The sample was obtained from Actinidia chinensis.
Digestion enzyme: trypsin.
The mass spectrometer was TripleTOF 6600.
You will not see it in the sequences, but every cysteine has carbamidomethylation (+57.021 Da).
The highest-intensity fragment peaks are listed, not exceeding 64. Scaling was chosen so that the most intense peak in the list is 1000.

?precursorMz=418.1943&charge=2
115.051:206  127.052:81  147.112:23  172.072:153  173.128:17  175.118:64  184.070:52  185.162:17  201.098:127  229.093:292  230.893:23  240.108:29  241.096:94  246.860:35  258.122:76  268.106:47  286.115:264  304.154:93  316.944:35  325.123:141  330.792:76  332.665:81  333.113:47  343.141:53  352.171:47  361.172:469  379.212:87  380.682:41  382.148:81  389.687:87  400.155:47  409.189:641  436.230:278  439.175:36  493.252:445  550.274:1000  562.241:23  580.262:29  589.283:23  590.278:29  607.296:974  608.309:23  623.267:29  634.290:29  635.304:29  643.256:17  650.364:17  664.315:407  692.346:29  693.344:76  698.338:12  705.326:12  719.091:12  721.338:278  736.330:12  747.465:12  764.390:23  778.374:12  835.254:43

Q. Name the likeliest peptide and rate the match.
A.
* GGGGGGGGGFR - very strong

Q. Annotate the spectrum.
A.
175.118,y1 +R
379.212,y3 +GF
436.230,y4 +G
493.252,y5 +G
550.274,y6 +G
607.296,y7 +G
304.154,y7 2+
664.315,y8 +G
332.665,y8 2+
721.338,y9 +G
361.172,y9 2+
778.374,y10 +G
389.687,y10 2+
115.051,b2 +GG
172.072,b3 +G
229.093,b4 +G
286.115,b5 +G
343.141,b6 +G
400.155,b7 +G
590.278,y7-NH3
268.106,b5-H2O
325.123,b6-H2O
382.148,b7-H2O
439.175,b8-H2O
643.256,b10-H2O
201.098,a4
258.122,a5
409.189,prec-H2O 2+

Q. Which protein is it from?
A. Glycine-rich RNA-binding protein (CEY00_Acc07327, A0A2R6RBU7), residues 86 to 96.

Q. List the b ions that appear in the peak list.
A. b2, b3, b4, b5, b6 and b7.

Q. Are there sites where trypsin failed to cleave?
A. Missed sites: 0.